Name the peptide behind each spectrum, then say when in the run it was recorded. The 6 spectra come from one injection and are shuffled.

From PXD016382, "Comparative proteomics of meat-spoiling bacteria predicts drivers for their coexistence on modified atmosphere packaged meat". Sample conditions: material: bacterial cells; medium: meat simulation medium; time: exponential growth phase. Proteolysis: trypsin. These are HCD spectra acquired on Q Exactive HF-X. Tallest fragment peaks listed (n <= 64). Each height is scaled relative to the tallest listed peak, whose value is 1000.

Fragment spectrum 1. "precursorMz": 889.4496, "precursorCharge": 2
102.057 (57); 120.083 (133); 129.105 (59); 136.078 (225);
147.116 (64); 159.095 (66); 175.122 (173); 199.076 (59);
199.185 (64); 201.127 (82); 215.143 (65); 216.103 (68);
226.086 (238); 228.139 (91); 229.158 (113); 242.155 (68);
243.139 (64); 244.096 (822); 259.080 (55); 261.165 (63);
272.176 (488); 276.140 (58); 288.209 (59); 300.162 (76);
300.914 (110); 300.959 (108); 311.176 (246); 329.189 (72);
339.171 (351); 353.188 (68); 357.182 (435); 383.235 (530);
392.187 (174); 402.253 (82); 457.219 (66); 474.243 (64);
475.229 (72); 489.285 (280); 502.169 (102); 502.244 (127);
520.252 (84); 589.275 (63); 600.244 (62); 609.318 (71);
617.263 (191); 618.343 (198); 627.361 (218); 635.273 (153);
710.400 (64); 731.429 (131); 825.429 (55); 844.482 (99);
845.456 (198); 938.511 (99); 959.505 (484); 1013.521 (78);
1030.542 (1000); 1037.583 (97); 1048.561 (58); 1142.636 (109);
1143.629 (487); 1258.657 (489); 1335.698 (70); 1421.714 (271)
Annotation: 175.122 y1 +R | 288.209 y2 +L | 402.253 y3 +N | 489.285 y4 +S | 845.456 y7 +NLE | 959.505 y8 +N | 1030.542 y9 +A | 1143.629 y10 +I | 1258.657 y11 +D | 1421.714 y12 +Y | 244.096 b2 +EN | 357.182 b3 +L | 520.252 b4 +Y | 635.273 b5 +D | 1013.521 y9-NH3 | 226.086 b2-H2O | 339.171 b3-H2O | 617.263 b5-H2O | 102.057 a1 | 216.103 a2 | 329.189 a3 | 215.143 internal-LE-CO | 228.139 internal-NL | 243.139 internal-LE | 300.162 internal-DIA | 392.187 internal-LYD | 136.078 immonium Y
Possible identities:
1) ENLYDIANNLESNLR [high]
Elution time: 60.5 minutes

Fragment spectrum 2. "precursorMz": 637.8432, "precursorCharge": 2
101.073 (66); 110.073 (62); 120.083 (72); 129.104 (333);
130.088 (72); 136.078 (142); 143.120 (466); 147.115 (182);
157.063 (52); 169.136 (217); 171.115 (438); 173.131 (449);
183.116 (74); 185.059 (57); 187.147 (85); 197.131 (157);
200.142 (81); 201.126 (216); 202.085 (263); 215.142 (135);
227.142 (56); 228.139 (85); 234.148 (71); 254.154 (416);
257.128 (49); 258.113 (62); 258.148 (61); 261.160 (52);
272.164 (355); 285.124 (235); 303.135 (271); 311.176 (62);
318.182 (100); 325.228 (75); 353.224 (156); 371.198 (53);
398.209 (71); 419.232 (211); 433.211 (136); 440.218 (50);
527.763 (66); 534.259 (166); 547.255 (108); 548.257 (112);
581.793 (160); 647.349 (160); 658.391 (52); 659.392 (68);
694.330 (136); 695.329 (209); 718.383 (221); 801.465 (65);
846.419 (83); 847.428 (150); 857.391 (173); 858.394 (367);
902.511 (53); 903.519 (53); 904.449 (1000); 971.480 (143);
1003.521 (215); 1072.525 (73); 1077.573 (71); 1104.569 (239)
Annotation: 147.115 y1 +K | 234.148 y2 +S | 419.232 y5 +GGA | 534.259 y6 +D | 647.349 y7 +I | 718.383 y8 +A | 847.428 y9 +E | 904.449 y10 +G | 1003.521 y11 +V | 1104.569 y12 +T | 171.115 b2 +AV | 272.164 b3 +T | 129.104 y1-H2O | 130.088 y1-NH3 | 254.154 b3-H2O | 353.224 b4-H2O | 143.120 a2 | 173.131 internal-VT-CO | 183.116 internal-VT-H2O | 201.126 internal-VT | 258.113 internal-GEA | 258.148 internal-TVG | 371.198 internal-GEAI
Possible identities:
1) AVTVGEAIDGGASK [high]
Elution time: 38.0 minutes

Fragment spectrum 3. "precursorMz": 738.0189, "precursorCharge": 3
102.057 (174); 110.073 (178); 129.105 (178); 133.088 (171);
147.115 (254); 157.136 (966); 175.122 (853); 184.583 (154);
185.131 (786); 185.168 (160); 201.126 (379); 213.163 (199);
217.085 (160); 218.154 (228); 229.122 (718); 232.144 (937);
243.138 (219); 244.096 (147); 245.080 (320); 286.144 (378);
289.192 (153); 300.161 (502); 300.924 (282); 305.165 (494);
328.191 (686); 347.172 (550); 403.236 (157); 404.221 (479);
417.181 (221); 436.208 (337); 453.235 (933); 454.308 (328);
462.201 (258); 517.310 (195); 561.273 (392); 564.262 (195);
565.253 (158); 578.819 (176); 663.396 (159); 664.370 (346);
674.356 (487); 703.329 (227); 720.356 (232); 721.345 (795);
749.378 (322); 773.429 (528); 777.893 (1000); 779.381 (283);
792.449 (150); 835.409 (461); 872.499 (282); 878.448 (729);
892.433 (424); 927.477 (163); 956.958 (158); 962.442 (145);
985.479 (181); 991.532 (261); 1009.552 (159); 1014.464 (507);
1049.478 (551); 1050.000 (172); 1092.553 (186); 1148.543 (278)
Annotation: 175.122 y1 +R | 232.144 y2 +G | 347.172 y3 +N[Deamidated] | 462.201 y4 +D | 561.273 y5 +V | 674.356 y6 +I | 773.429 y7 +V | 872.499 y8 +V | 1009.552 y9 +H | 578.819 y10++ +F | 749.378 y13++ +PED | 777.893 y14++ +G | 835.409 y15++ +D | 892.433 y16++ +N | 956.958 y17++ +E | 1014.464 y18++ +D | 185.131 b2 +LA | 300.161 b3 +D | 157.136 a2 | 185.168 internal-VI-CO | 213.163 internal-VI | 217.085 internal-DE-CO | 244.096 internal-EN | 245.080 internal-DE | 328.191 internal-IVD | 102.057 immonium E | 110.073 immonium H
Possible identities:
1) LADENDGPEDFHVVIVDN[Deamidated]GR [high]
Elution time: 49.6 minutes

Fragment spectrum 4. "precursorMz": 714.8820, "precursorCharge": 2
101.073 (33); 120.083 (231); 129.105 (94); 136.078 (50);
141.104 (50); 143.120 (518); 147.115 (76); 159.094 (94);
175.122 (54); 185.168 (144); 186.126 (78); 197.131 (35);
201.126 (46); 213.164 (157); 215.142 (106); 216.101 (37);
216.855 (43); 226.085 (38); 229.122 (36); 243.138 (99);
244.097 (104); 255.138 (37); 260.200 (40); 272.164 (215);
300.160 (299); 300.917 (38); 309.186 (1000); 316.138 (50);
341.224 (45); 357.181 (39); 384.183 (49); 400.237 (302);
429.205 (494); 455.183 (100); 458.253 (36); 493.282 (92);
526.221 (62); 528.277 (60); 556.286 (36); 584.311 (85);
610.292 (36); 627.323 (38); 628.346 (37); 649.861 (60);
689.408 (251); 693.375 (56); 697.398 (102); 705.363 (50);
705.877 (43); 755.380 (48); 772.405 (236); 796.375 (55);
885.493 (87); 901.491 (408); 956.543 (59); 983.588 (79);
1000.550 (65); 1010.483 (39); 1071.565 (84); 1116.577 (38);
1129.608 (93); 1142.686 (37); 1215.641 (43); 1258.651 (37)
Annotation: 147.115 y1 +K | 493.282 y4 +FAQ | 689.408 y6 +PV | 901.491 y8 +PD | 1129.608 y10 +EV | 1258.651 y11 +E | 300.160 b2 +[Carbamidomethyl]-IE | 429.205 b3 +E | 528.277 b4 +V | 129.105 y1-H2O | 143.120 a1 | 272.164 a2 | 705.877 precursor-H2O++ | 197.131 internal-VP | 201.126 internal-EV-CO | 229.122 internal-EV | 556.286 internal-PDPVF | 627.323 internal-PDPVFA | 101.073 immonium Q | 120.083 immonium F
Possible identities:
1) [Carbamidomethyl]-IEEVPDPVFAQK [fairly high]
Elution time: 48.1 minutes

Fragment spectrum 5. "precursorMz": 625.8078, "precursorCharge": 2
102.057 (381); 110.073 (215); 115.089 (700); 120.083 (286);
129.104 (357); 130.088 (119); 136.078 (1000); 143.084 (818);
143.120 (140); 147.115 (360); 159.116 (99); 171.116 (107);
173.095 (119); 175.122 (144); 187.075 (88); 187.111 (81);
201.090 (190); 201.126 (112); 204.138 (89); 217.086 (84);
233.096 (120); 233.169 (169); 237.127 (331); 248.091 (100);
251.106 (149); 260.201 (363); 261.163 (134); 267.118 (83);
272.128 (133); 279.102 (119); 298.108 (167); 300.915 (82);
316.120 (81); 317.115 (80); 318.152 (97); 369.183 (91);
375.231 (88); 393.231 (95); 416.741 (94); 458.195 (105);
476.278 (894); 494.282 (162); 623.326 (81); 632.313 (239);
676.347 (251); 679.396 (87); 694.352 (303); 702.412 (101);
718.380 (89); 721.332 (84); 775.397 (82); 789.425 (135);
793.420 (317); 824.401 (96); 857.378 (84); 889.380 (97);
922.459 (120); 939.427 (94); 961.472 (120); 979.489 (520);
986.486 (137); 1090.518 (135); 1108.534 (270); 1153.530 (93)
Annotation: 147.115 y1 +K | 260.201 y2 +L | 375.231 y3 +D | 476.278 y4 +T | 694.352 y5 +W[Dioxidation] | 793.420 y6 +V | 922.459 y7 +E | 979.489 y8 +G | 1108.534 y9 +E | 143.084 b2 +AA | 272.128 b3 +E | 458.195 b5 +GE | 129.104 y1-H2O | 130.088 y1-NH3 | 676.347 y5-H2O | 961.472 y8-H2O | 1090.518 y9-H2O | 115.089 a2 | 173.095 internal-AE-CO | 187.075 internal-EG | 201.090 internal-AE | 217.086 internal-TD | 298.108 internal-EGE-H2O | 316.120 internal-EGE | 318.152 internal-VW[Dioxidation] | 102.057 immonium E
Possible identities:
1) AAEGEVW[Dioxidation]TDLK [fairly high]
Elution time: 40.2 minutes

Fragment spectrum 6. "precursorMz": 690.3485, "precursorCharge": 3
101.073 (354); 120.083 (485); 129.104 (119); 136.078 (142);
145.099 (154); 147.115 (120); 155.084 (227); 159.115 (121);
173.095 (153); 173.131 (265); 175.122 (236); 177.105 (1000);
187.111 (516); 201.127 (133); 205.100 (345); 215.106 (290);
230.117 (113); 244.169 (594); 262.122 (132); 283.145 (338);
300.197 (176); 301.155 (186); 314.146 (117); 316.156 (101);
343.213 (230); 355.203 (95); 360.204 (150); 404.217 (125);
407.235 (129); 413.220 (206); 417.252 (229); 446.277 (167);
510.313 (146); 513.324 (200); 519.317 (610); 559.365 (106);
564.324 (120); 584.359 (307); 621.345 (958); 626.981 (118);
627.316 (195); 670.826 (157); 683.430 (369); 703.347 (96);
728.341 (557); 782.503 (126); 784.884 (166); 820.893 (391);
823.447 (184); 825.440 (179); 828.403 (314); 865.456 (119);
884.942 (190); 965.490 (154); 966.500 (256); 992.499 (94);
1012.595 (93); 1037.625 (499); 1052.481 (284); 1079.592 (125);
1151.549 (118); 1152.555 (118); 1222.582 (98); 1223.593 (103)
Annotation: 147.115 y1 +K | 244.169 y2 +P | 407.235 y3 +Y | 992.499 y8 | 670.826 y11++ +GQY | 728.341 y12++ +N[Deamidated] | 784.884 y13++ +I | 828.403 y14++ +S | 884.942 y15++ +L | 173.095 b2 +AT | 301.155 b3 +Q | 129.104 y1-H2O | 155.084 b2-H2O | 283.145 b3-H2O | 145.099 a2 | 316.156 internal-SIN[Deamidated] | 101.073 immonium Q | 136.078 immonium Y
Possible identities:
1) ATQLSIN[Deamidated]GQYHDLGYYPK [high]
Elution time: 46.5 minutes